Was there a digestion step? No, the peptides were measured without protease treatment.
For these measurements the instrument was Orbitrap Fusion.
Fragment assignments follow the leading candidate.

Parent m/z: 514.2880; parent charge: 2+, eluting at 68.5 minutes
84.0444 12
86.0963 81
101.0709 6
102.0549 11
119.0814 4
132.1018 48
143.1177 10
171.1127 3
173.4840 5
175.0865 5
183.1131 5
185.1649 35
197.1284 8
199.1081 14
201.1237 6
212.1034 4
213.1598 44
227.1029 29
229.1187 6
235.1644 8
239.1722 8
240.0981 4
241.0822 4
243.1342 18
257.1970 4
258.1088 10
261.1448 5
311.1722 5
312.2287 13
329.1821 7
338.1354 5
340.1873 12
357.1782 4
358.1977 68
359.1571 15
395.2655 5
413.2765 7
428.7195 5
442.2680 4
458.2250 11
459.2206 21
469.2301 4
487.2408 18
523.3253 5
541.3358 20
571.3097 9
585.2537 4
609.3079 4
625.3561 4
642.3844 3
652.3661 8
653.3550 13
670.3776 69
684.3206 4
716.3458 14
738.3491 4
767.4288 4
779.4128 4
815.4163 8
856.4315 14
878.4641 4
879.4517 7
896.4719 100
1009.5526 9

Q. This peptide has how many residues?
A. 9 amino acid residues.

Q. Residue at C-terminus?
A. L/I (leucine or isoleucine).

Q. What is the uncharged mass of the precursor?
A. The m/z less the proton mass (1.00728), all multiplied by 2, is 1026.561 Da.

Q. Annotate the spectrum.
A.
- y1, 132.10
- y2, 261.14
- y3, 358.20
- y4, 487.24
- y6, 716.35
- y7, 815.42
- b2, 213.16
- b3, 312.23
- b4, 413.28
- b5, 541.34
- b6, 670.38
- b7, 767.43
- b8, 896.47
- y2-18, 243.13
- y3-18, 340.19
- y4-18, 469.23
- b4-18, 395.27
- b5-18, 523.33
- b6-18, 652.37
- b6-17, 653.36
- b8-18, 878.46
- b8-17, 879.45
- a2, 185.16
- a6, 642.38
- internal-VT-18, 183.11
- internal-EP-28, 199.11
- internal-VT, 201.12
- internal-EP, 227.10
- internal-QE-18, 240.10
- internal-QE, 258.11
- internal-VTQ-18, 311.17
- internal-VTQ, 329.18
- internal-TQE, 359.16
- internal-LVTQ, 442.27
- internal-VTQE, 458.23
- imm. E-18, 84.04
- imm. L/I, 86.10
- imm. Q, 101.07
- imm. E, 102.05

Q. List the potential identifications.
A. {"VLVTQEPEI": "confident"}

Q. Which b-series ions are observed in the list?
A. b2, b3, b4, b5, b6, b7 and b8.

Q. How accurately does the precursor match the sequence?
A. From the calculated m/z, 514.2871, an error of +1.7 ppm follows.